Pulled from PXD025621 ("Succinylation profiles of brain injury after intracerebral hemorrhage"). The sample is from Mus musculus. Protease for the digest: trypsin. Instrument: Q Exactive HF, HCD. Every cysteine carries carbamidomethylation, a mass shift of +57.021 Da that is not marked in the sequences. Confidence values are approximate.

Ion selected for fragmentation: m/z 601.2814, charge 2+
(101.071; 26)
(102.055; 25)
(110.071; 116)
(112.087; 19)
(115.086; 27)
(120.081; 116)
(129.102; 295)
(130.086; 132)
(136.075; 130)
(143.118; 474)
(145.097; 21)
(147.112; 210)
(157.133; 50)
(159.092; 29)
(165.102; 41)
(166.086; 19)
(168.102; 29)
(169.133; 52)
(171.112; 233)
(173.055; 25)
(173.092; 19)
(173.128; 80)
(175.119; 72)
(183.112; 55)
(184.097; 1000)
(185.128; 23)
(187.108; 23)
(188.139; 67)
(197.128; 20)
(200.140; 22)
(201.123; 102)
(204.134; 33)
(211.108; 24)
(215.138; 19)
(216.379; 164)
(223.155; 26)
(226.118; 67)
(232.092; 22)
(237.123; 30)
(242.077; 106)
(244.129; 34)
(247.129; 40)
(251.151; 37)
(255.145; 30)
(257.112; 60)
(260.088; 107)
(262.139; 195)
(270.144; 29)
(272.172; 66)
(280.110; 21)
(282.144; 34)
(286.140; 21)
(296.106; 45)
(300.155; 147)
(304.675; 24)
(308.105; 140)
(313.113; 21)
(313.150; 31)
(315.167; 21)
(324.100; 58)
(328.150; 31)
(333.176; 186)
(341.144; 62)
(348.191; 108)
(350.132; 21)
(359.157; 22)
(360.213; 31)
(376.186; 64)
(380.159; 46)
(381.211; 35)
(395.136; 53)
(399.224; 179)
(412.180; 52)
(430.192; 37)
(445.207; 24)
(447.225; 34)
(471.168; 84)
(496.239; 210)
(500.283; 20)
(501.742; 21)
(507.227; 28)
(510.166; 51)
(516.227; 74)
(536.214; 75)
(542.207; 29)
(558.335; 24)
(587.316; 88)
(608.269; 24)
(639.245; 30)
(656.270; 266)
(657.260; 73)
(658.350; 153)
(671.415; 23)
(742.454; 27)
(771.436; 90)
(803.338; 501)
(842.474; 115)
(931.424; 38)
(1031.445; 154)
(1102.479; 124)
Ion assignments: 120.081 (F immonium) | 129.102 (y1-H2O) | 130.086 (y1-NH3) | 136.075 (Y immonium) | 143.118 (a2) | 147.112 (y1) | 171.112 (b2) | 244.129 (y2-H2O) | 262.139 (y2) | 315.167 (y3-H2O) | 333.176 (y3) | 350.132 (internal YAD) | 381.211 (b3-H2O) | 395.136 (internal CYA) | 399.224 (b3) | 447.225 (internal AK(+100.02)F) | 471.168 (internal FCY) | 496.239 (y4) | 507.227 (y7-H2O++) | 510.166 (internal CYAD) | 516.227 (y7++) | 536.214 (internal K(+100.02)FC) | 542.207 (internal FCYA) | 639.245 (y5-NH3) | 656.270 (y5) | 803.338 (y6) | 1031.445 (y7) | 1102.479 (y8)
Best candidate: VAK(+100.02)FCYADK
Estimated confidence: confident, 99%
Modified residues: succinylation on K3; Chemical formula: C54H80N12O17S; Calculated monoisotopic mass: 1200.5485 Da; Explained intensity: 47%; Backbone bonds with an ion: 8 of 8; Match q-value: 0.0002; Stretches of unproven order: none